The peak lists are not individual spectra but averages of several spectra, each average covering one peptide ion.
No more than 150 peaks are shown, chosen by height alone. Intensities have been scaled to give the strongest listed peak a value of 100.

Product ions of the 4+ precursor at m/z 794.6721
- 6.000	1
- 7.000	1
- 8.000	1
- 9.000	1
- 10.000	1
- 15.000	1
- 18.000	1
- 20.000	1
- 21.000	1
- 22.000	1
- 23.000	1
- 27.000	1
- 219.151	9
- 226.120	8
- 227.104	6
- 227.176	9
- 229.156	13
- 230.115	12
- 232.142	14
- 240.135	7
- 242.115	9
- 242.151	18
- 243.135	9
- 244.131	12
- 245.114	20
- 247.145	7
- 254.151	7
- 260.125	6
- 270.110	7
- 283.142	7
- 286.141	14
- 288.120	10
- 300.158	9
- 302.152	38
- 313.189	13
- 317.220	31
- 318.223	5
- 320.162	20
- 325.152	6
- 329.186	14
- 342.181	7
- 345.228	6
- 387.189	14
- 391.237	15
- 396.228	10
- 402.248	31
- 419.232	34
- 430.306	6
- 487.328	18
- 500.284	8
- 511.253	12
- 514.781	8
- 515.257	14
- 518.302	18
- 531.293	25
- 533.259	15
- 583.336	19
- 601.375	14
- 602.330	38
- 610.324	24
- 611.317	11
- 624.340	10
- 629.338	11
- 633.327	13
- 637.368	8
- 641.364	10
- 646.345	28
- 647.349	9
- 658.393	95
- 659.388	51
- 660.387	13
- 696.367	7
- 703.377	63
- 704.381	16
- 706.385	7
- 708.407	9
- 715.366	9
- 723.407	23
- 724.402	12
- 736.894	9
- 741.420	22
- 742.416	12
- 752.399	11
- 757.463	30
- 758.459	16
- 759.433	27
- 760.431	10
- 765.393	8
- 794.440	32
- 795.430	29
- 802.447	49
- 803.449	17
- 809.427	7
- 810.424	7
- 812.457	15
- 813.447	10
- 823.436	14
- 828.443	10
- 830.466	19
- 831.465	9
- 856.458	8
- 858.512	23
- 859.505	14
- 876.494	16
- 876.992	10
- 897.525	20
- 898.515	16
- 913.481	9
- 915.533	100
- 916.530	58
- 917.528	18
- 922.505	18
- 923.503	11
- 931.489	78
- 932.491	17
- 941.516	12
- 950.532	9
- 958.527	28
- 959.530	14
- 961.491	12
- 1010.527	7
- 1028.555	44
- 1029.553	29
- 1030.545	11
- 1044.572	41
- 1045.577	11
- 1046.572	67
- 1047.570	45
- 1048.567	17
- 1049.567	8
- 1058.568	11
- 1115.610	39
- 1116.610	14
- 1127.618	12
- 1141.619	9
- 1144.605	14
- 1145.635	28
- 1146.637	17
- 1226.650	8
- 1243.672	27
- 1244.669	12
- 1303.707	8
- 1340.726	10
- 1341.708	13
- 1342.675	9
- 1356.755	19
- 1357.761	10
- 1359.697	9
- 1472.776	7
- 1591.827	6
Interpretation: TTTTQLLAQWSQLLGETSAVMGTVGNGLLGK
Confidence: 99%
Calculated monoisotopic mass: 3174.6595 Da
Bond coverage: 19 of 30
Labelled peaks:
y10: 915.533
y7: 658.393
y11: 1046.572
y10 M+1: 916.530
y7 M+1: 659.388
y11 M+1: 1047.570
y11-H2O: 1028.555
internal-AVM: 302.152
y3: 317.220
y8: 757.463
y11-H2O M+1: 1029.553
b6: 646.345
y12: 1145.635
b9: 958.527
b7: 759.433
y9: 858.512
b7-H2O: 741.420
y10-H2O: 897.525
b8: 830.466
y10 M+2: 917.528
y5: 487.328
internal-QL: 242.151
y12 M+1: 1146.637
y11 M+2: 1048.567
y8 M+1: 758.459
y10-H2O M+1: 898.515
b8-H2O: 812.457
b5: 533.259
b9 M+1: 959.530
internal-WSQL: 515.257
y9 M+1: 859.505
b3-H2O: 286.141
y6: 601.375
b4-H2O: 387.189
internal-SQL: 329.186
b10: 1144.605
a10: 1116.610
y7 M+2: 660.387
internal-LAQ: 313.189
internal-TQ: 230.115
b7-H2O M+1: 742.416
y11-H2O M+2: 1030.545
b8-NH3: 813.447
y7-NH3: 641.364
internal-GET: 288.120
b7 M+1: 760.431
b6 M+1: 647.349
internal-TSA-H2O: 242.115
internal-LL: 227.176
internal-LGE: 300.158
b12: 1359.697
b12-NH3: 1342.675
b8 M+1: 831.465
y11-H2O 2+: 514.781
y14: 1303.707
y11 M+3: 1049.567
b13: 1472.776
internal-GNGL: 342.181
internal-GET-H2O: 270.110
internal-TSA: 260.125
y4: 430.306
y3 M+1: 318.223

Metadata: The sample analysed here came from Escherichia coli. Dissociation method: HCD.